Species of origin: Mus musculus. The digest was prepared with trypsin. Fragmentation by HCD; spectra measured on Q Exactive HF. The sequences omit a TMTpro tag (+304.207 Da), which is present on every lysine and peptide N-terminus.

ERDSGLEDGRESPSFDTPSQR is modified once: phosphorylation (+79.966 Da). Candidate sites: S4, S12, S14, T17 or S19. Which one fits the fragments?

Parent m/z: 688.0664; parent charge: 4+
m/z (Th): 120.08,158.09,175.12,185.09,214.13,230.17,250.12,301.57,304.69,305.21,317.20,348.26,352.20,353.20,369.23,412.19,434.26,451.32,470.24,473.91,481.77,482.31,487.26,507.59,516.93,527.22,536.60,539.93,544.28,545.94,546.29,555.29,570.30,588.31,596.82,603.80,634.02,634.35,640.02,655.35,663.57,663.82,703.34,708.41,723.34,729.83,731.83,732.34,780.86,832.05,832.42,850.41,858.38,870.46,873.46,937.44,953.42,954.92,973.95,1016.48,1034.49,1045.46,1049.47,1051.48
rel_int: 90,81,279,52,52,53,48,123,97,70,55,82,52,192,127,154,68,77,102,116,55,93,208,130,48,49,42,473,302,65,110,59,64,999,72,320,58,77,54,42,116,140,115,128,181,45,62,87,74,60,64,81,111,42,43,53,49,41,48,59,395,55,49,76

It is on S12, making the peptide ERDSGLEDGRES[Phospho]PSFDTPSQR. The site that agrees with b12^2+ at 858.38, y8 at 937.44 and y9 at 1034.49 is S12 and not S14. Supporting ion data: y5 at 588.31, y6 at 703.34 and y9 at 1034.49. Fit: S12, not T17. For y4 at 487.26, y5 at 588.31 and y9 at 1034.49, S12 gives a match and placement on S19 gives none.

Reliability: confident
Fragment assignments: 120.08 is F immonium, 158.09 is y1-NH3, 175.12 is y1, 185.09 is int PS, 214.13 is int GR, 305.21 is cleaved tag, 353.20 is b3^2+, 434.26 is b1, 470.24 is y4-NH3, 473.91 is b10^3+, 481.77 is b6^2+, 487.26 is y4, 516.93 is b11^3+, 546.29 is b7^2+, 570.30 is y5-H2O, 588.31 is y5, 603.80 is b8^2+, 663.57 is p-H3PO4^4+, 663.82 is p-H3PO4^4+ isotope, 703.34 is y6, 723.34 is y13-H3PO4^2+, 780.86 is y14-H3PO4^2+, 850.41 is y7, 858.38 is b12^2+, 937.44 is y8, 973.95 is y18-H3PO4^2+, 1016.48 is y9-H2O, 1034.49 is y9